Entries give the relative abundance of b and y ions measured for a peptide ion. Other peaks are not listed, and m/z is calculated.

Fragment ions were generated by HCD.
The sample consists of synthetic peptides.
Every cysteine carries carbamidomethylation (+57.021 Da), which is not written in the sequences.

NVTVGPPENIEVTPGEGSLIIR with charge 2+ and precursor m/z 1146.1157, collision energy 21
175.119 23 y1
214.119 21 b2
288.203 11 y2
315.166 20 b3
414.235 15 b4
471.256 24 b5
514.371 4 y4
658.425 15 y6
794.404 10 b8
908.447 5 b9
910.991 68 y17^2+
939.502 56 y18^2+
941.541 100 y9
989.036 13 y19^2+
1021.531 16 b10
1039.560 21 y20^2+
1042.589 75 y10
1141.658 15 y11
1249.642 29 b12
1270.700 25 y12
1350.690 24 b13
1383.784 11 y13
1820.975 5 y17
1877.997 12 y18

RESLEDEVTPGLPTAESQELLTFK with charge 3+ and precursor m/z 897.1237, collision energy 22
147.113 8 y1
294.181 7 y2
395.229 20 y3
479.727 6 b8^2+
508.313 11 y4
530.251 36 b9^2+
607.288 18 b11^2+
663.830 16 b12^2+
682.359 89 y12^2+
738.901 8 y13^2+
767.412 8 y14^2+
798.399 7 b15^2+
815.938 78 y15^2+
859.379 17 b7
866.462 11 y16^2+
958.448 36 b8
965.530 11 y8
1059.495 100 b9
1094.573 15 y9
1165.610 9 y10
1213.570 24 b11
1326.654 47 b12
1363.710 74 y12

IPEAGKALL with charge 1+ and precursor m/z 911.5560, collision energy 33
211.144 15 b2
340.187 26 b3
411.224 23 b4
444.318 9 y4
468.245 9 b5
501.340 11 y5
572.377 13 y6
596.340 53 b6
667.377 100 b7
780.461 51 b8
798.472 25 y8

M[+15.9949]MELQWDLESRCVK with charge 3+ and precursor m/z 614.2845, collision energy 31
147.113 49 y1
246.181 5 y2
279.083 36 b2
325.176 6 y5^2+
389.697 6 y6^2+
408.126 24 b3
446.239 26 y7^2+
503.753 9 y8^2+
596.793 42 y9^2+
649.345 21 y5
660.822 45 y10^2+
717.364 56 y11^2+
778.388 20 y6
781.885 100 y12^2+
847.405 15 y13^2+
891.472 22 y7
1006.499 19 y8
1192.578 17 y9

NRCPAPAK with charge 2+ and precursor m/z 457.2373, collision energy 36
147.113 39 y1
218.150 18 y2
264.621 7 b4^2+
271.151 15 b2
300.140 12 b5^2+
315.203 35 y3
348.666 6 b6^2+
386.240 3 y4
431.182 68 b3
483.293 3 y5
528.235 4 b4
599.272 100 b5
696.325 3 b6
767.362 18 b7

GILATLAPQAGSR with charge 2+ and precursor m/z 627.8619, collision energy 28
171.113 10 b2
175.119 3 y1
262.151 1 y2
284.197 31 b3
308.164 4 y6^2+
319.172 3 y3
343.683 2 y7^2+
355.234 9 b4
390.210 2 y4
450.749 1 y9^2+
456.282 11 b5
486.267 1 y10^2+
518.268 2 y5
542.809 1 y11^2+
569.366 5 b6
615.321 100 y6
640.403 4 b7
686.358 75 y7
799.442 38 y8
900.490 47 y9
971.527 29 y10
1084.611 5 y11

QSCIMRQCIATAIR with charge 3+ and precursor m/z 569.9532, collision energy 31
175.119 100 y1
216.098 4 b2
288.203 8 y2
359.240 5 y3
460.288 21 y4
531.325 68 y5
544.803 28 y9^2+
610.324 67 y10^2+
644.409 17 y6
666.866 47 y11^2+
746.881 51 y12^2+
790.397 28 y13^2+
932.498 7 y8

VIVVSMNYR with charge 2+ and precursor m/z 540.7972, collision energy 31
175.119 7 y1
213.160 51 b2
312.228 14 b3
452.225 1 y3
583.266 8 y4
670.298 56 y5
769.366 59 y6
868.435 100 y7
981.519 4 y8

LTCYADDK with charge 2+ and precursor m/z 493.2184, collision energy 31
147.113 16 y1
215.139 29 b2
262.140 37 y2
377.167 8 y3
386.153 18 y6^2+
436.676 7 y7^2+
448.204 23 y4
611.267 33 y5
771.298 100 y6
872.345 55 y7

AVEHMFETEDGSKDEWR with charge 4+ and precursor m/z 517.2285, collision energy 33
171.113 36 b2
175.119 29 y1
300.155 3 b3
361.198 68 y2
367.185 18 y5^2+
410.701 13 y6^2+
422.687 4 b7^2+
437.214 21 b4
439.212 100 y7^2+
473.210 3 b8^2+
490.241 32 y3
496.725 83 y8^2+
561.247 33 y9^2+
568.255 23 b5
589.586 57 y14^3+
605.268 57 y4
611.770 71 y10^2+
632.600 36 y15^3+
665.623 26 y16^3+
676.292 41 y11^2+
715.323 19 b6
733.363 21 y5
749.826 62 y12^2+
815.346 57 y13^2+
820.395 12 y6
844.366 17 b7
877.416 34 y7
883.876 9 y14^2+
945.413 4 b8
946.394 3 b16^2+
992.443 25 y8
1121.486 7 y9
1222.533 9 y10
1351.576 3 y11

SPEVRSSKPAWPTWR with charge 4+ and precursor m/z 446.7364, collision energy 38
175.119 21 y1
185.092 5 b2
280.153 14 y4^2+
314.135 2 b3
328.672 1 b6^2+
361.198 14 y2
373.193 1 y5^2+
413.203 1 b4
462.246 29 y3
484.762 2 b9^2+
490.937 1 y12^3+
521.285 5 y8^2+
533.951 1 y13^3+
559.299 100 y4
566.302 1 y14^3+
569.304 2 b5
656.336 3 b6
712.370 1 b13^2+
735.902 1 y12^2+
743.368 1 b7
745.378 11 y5
800.423 1 y13^2+
816.415 7 y6
871.463 2 b8
913.468 5 y7

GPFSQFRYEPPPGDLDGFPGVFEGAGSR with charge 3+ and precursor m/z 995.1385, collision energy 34
155.081 25 b2
175.119 8 y1
262.151 2 y2
302.150 5 b3
319.172 4 y3
389.182 2 b4
390.210 2 y4
447.231 24 y5
488.746 22 y10^2+
556.762 2 b9^2+
576.274 12 y6
605.288 19 b10^2+
653.814 15 b11^2+
702.341 4 b12^2+
723.342 23 y7
820.410 6 b7
822.410 9 y8
839.397 3 y17^2+
844.907 2 b15^2+
879.432 22 y9
887.923 16 y18^2+
930.931 4 b17^2+
936.450 7 y19^2+
976.485 100 y10
983.473 4 b8
1004.465 3 b18^2+
1112.516 43 b9
1123.553 4 y11
1180.575 24 y12
1209.569 12 b10
1295.601 12 y13
1306.621 3 b11
1408.686 6 y14
1575.723 4 b14
1580.734 2 y16
1677.787 6 y17

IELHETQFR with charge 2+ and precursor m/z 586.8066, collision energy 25
175.119 28 y1
243.134 38 b2
322.187 4 y2
356.218 8 b3
409.201 60 y6^2+
450.246 3 y3
465.743 100 y7^2+
493.277 14 b4
530.265 34 y8^2+
551.294 23 y4
622.320 9 b5
680.336 42 y5
723.367 3 b6
817.395 38 y6
851.426 3 b7
930.479 22 y7
998.494 2 b8
1059.522 3 y8

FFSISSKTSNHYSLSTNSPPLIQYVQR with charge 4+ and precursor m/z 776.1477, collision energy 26
175.119 8 y1
295.144 8 b2
303.178 6 y2
347.188 2 y5^2+
382.176 5 b3
402.246 9 y3
403.730 3 y6^2+
508.798 6 y8^2+
557.324 100 y9^2+
565.309 21 y4
582.292 1 b5
600.840 4 y10^2+
618.804 3 b11^2+
634.639 2 b17^3+
663.650 6 b18^3+
693.368 30 y5
696.001 3 b19^3+
700.336 2 b12^2+
728.352 5 b20^3+
743.852 3 b13^2+
797.419 2 b7
800.394 6 b14^2+
806.452 19 y6
808.444 4 y14^2+
843.910 4 b15^2+
894.434 5 b16^2+
898.467 2 b8
919.536 8 y7
951.455 14 b17^2+
976.491 2 b26^3+
994.971 25 b18^2+
1016.589 36 y8
1113.641 7 y9
1148.566 5 b21^2+